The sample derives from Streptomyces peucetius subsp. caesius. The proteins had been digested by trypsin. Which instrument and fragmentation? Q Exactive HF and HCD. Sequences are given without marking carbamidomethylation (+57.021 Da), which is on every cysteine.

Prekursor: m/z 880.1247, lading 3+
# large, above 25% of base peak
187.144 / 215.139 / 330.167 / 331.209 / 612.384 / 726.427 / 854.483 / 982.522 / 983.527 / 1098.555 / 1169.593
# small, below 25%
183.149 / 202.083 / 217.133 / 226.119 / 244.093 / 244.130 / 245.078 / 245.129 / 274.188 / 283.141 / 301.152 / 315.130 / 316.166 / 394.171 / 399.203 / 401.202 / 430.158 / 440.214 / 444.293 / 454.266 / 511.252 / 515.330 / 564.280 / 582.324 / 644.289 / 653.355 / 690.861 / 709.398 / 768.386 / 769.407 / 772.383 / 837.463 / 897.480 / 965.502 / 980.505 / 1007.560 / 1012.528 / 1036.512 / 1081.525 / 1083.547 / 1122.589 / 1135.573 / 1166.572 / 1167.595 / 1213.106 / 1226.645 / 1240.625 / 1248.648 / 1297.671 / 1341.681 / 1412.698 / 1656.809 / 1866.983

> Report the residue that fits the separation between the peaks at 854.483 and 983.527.
The spacing of 129.044 matches glutamate (E), whose residue mass is 129.043.

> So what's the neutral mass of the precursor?
Computed: 2637.352 Da. Method: (m/z − 1.00728) × 3.

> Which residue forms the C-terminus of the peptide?
Arginine (R).

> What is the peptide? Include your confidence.
#1 TLDAGADKPLPFATAADEQNPALGVR	firm

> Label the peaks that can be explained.
187.144: a2 | 612.384: y6 | 1098.555: y10 | 1169.593: y11 | 331.209: y3 | 983.527: y9 | 726.427: y7 | 854.483: y8 | 330.167: b3 | 215.139: b2 | 982.522: b10 | 1240.625: y12 | 444.293: y4 | 316.166: int. PFA | 1341.681: y13 | 245.129: int. PF | 217.133: int. PF-CO | 965.502: b10-NH3 | 283.141: int. NPA | 837.463: y8-NH3 | 401.202: b4 | 244.130: int. DK | 1297.671: b13 | 644.289: b7 | 244.093: int. DAG | 315.130: int. DAGA | 690.861: b14-H2O²⁺ | 515.330: y5 | 274.188: y2 | 1866.983: y18 | 709.398: y7-NH3 | 511.252: b6-H2O | 440.214: b5-H2O | 1226.645: b12 | 245.078: int. DE | 454.266: int. DKPL | 772.383: b8 | 1081.525: y10-NH3

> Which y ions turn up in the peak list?
y2, y3, y4, y5, y6, y7, y8, y9, y10, y11, y12, y13 and y18.

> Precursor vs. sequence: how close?
The m/z calculates to 880.1206, so the error is +4.7 ppm.

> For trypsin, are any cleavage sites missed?
There are none.